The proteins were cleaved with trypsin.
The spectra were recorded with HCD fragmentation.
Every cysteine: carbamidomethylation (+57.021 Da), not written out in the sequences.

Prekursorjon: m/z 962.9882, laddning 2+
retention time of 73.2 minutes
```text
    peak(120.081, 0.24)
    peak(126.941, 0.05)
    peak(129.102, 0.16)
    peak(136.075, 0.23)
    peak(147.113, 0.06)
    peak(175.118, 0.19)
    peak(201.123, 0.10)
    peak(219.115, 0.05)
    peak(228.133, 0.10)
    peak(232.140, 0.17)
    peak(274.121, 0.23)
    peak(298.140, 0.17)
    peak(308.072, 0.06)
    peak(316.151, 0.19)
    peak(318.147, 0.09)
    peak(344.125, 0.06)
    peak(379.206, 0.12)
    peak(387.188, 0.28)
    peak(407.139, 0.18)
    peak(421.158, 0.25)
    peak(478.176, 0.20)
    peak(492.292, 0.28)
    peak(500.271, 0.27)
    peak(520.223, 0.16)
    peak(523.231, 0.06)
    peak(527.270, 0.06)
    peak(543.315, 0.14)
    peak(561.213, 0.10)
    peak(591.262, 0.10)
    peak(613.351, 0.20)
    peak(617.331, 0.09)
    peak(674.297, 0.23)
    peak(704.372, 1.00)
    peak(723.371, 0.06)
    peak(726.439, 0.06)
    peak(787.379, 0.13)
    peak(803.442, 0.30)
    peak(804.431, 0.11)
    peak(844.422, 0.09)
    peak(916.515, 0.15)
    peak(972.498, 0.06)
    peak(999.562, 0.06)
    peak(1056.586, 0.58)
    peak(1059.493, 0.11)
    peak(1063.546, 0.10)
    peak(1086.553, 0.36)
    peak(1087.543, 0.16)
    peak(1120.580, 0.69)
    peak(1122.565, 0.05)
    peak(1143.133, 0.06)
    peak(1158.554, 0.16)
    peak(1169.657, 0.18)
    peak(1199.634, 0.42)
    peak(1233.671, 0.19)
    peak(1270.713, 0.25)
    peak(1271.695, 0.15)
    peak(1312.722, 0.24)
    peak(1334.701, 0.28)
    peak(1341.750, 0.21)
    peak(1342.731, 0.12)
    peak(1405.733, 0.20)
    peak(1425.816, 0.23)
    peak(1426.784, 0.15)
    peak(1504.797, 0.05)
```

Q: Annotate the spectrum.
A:
- 175.118: y1
- 232.140: y2
- 379.206: y3
- 492.292: y4
- 704.372: y6
- 803.442: y7
- 916.515: y8
- 1063.546: y9
- 1120.580: y10
- 1233.671: y11
- 617.331: y11++
- 1334.701: y12
- 1405.733: y13
- 1504.797: y14
- 274.121: b2
- 421.158: b3
- 520.223: b4
- 591.262: b5
- 999.562: y9-CH4SO
- 1056.586: y10-CH4SO
- 1169.657: y11-CH4SO
- 1270.713: y12-CH4SO
- 1341.750: y13-CH4SO
- 674.297: b6-H2O
- 787.379: b7-H2O
- 844.422: b8-H2O
- 308.072: internal CM[Oxidation]
- 318.147: internal M[Oxidation]VA
- 407.139: internal CM[Oxidation]V
- 478.176: internal CM[Oxidation]VA
- 120.081: imm F

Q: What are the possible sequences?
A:
* ICM[Oxidation]VATIGM[Oxidation]IVPDLFGR | secure